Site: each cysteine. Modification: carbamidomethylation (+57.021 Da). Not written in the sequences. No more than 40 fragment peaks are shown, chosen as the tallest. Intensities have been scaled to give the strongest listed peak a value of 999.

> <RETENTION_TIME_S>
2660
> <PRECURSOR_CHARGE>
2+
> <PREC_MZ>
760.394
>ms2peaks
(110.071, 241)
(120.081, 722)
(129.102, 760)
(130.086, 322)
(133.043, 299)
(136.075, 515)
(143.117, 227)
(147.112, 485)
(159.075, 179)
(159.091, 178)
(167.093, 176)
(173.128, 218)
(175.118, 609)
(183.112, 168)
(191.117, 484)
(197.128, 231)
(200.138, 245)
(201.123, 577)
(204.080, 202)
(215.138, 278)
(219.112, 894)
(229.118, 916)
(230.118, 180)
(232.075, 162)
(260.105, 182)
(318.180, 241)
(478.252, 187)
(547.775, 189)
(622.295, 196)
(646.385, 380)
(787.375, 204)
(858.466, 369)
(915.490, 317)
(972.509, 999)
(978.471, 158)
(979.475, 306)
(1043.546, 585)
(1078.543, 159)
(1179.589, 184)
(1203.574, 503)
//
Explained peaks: [(147.112, "y1"), (478.252, "y4"), (978.471, "y9"), (229.118, "b2"), (129.102, "y1-H2O"), (130.086, "y1-NH3"), (201.123, "a2")]
Candidate sequences:
  VEITVDGNTITTEK (strong, 90%)
Mods: none
Formula: C64H110N16O26
Matched intensity: 24%
Backbone bonds with an ion: 4 of 13
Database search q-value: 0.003
Measured neutral mass: 1518.773 Da
Order not fixed by the main ion series: V1-E2, I3-V5, D6-I10, T11-E13

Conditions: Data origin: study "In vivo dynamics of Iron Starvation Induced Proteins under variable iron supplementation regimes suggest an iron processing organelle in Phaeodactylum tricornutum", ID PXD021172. Taxonomy: Phaeodactylum tricornutum. Sample conditions: material: cells. Digested with trypsin. The instrument in this experiment was Q Exactive Plus.